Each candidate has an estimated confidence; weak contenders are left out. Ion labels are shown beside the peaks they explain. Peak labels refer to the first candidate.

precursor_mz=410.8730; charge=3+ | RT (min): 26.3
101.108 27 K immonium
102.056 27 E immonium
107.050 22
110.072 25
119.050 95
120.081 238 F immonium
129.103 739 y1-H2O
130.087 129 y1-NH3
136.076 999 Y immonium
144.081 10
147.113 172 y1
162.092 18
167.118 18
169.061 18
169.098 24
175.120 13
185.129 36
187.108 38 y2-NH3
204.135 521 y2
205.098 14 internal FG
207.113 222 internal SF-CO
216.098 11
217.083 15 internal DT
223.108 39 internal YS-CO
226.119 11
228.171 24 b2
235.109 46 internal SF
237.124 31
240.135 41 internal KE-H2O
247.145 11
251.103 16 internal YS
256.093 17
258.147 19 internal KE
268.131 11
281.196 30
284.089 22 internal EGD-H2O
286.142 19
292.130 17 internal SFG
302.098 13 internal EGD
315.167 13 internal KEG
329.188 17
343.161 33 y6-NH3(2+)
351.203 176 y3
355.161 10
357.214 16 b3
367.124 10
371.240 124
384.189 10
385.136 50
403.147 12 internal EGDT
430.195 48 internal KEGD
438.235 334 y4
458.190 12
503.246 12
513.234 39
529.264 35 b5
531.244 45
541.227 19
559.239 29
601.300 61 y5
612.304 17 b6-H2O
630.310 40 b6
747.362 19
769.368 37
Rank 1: VKEGDTYSFGK (very high, 99%)
Theoretical neutral mass: 1229.5928 Da
Share of listed intensity explained: 83%
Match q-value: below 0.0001
Observed mass: 1229.597 Da
Order not shown by the fragments: V1-K2, G4-D5

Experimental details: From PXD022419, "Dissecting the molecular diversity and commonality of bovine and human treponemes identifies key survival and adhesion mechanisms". Conditions of this sample: material: cell pellet. Digest: trypsin. Instrument used: Q Exactive.